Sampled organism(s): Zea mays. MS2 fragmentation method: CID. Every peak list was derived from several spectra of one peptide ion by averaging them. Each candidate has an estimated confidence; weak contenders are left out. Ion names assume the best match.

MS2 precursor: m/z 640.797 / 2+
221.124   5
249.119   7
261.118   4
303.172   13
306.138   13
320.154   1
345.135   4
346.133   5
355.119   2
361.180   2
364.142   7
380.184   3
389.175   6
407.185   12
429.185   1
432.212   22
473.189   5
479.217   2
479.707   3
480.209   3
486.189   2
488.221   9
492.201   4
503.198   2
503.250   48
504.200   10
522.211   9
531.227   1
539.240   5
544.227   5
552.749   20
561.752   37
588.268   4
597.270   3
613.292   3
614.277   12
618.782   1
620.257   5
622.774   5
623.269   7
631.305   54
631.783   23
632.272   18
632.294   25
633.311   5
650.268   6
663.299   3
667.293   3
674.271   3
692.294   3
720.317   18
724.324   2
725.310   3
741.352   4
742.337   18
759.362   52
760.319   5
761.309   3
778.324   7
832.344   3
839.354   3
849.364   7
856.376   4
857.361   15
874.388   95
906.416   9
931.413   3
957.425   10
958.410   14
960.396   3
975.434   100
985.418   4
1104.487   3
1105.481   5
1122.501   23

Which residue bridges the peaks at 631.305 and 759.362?
The residue mass of glutamine (Q) is 128.059, which matches the gap of 128.057.

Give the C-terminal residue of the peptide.
Arginine (R)

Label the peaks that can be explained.
303.17: y2
432.21: y3
503.25: y4
631.31: y5
759.36: y6
380.18: y6 2+
874.39: y7
975.43: y8
488.22: y8 2+
1122.50: y9
561.75: y9 2+
597.27: y10 2+
306.14: b3
407.19: b4
522.21: b5
650.27: b6
778.32: b7
849.36: b8
613.29: y5-H2O
614.28: y5-NH3
741.35: y6-H2O
742.34: y6-NH3
856.38: y7-H2O
857.36: y7-NH3
429.19: y7-NH3 2+
957.43: y8-H2O
958.41: y8-NH3
479.22: y8-H2O 2+
479.71: y8-NH3 2+
1104.49: y9-H2O
1105.48: y9-NH3
552.75: y9-H2O 2+
588.27: y10-H2O 2+
389.18: b4-H2O
504.20: b5-H2O
760.32: b7-H2O
960.40: b9-H2O
631.78: parent-H2O 2+
632.27: parent-NH3 2+
221.12: internal-FT-CO
249.12: internal-FT
320.15: internal-AFT
345.14: internal-TDQ
346.13: internal-FTD-H2O
364.14: internal-FTD
473.19: internal-TDQQ
492.20: internal-FTDQ
480.21: y8-NH3 2+ isotope
632.29: parent-H2O 2+ isotope

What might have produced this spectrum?
SAFTDQQAEQR (99%)

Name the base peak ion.
The ion observed at m/z 975.434 is y8. It represents the last 8 residues (TDQQAEQR), charge 1+.

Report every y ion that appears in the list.
y2, y3, y4, y5, y6, y7, y8, y9 and y10.

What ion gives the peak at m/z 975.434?
The ion at m/z 975.434 is y8, corresponding to the last 8 residues (TDQQAEQR), charge 1+.

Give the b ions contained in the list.
b3, b4, b5, b6, b7 and b8.